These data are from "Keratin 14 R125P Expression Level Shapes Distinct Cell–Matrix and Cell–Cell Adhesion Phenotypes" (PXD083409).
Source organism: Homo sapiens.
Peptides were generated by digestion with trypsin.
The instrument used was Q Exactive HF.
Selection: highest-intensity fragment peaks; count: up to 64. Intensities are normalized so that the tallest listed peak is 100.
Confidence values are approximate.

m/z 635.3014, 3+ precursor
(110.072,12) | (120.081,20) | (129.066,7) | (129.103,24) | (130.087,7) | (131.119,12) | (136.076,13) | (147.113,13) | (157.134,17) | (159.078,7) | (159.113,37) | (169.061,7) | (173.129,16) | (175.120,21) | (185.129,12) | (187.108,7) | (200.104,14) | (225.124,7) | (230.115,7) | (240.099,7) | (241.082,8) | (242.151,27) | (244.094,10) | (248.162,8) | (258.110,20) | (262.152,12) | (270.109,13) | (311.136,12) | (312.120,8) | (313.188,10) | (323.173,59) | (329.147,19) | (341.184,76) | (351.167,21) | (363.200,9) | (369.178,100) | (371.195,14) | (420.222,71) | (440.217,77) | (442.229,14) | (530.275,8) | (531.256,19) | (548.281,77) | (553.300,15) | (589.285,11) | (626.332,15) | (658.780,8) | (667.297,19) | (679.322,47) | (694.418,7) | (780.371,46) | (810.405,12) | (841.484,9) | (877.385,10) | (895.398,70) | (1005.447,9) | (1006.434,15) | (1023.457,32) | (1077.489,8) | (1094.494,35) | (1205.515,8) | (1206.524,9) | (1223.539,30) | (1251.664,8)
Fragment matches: 175.120 = y(1) | 262.152 = y(2) | 363.200 = y(3) | 420.222 = y(4) | 548.281 = y(5) | 679.322 = y(6) | 780.371 = y(7) | 895.398 = y(8) | 1023.457 = y(9) | 1094.494 = y(10) | 1223.539 = y(11) | 169.061 = b(2) | 270.109 = b(3) | 369.178 = b(4) | 440.217 = b(5) | 553.300 = b(6) | 810.405 = b(8) | 530.275 = y(5)-H2O | 531.256 = y(5)-NH3 | 877.385 = y(8)-H2O | 1005.447 = y(9)-H2O | 1006.434 = y(9)-NH3 | 667.297 = y(12)-H2O++ | 351.167 = b(4)-H2O | 341.184 = a(4) | 157.134 = int. AL-CO | 159.078 = int. GT | 185.129 = int. AL | 200.104 = int. AQ | 230.115 = int. QE-CO | 240.099 = int. QE-H2O | 242.151 = int. LQ | 244.094 = int. QD | 258.110 = int. QE | 311.136 = int. QEA-H2O | 313.188 = int. ALQ | 329.147 = int. QEA | 371.195 = int. LQE | 442.229 = int. ALQE
Sequence: (pyro)-QGTVALQEAQDTMQGTSR - 99%
PTMs: cyclisation to pyroglutamate on the N-terminus | Elemental formula: C76H126N24O31S | Precursor error: +4.3 ppm | Share of listed intensity explained: 75% | Bond coverage: 16 of 17 | Source protein: Laminin subunit beta-3 (LAMB3, Q13751) | Protein positions: 989-1006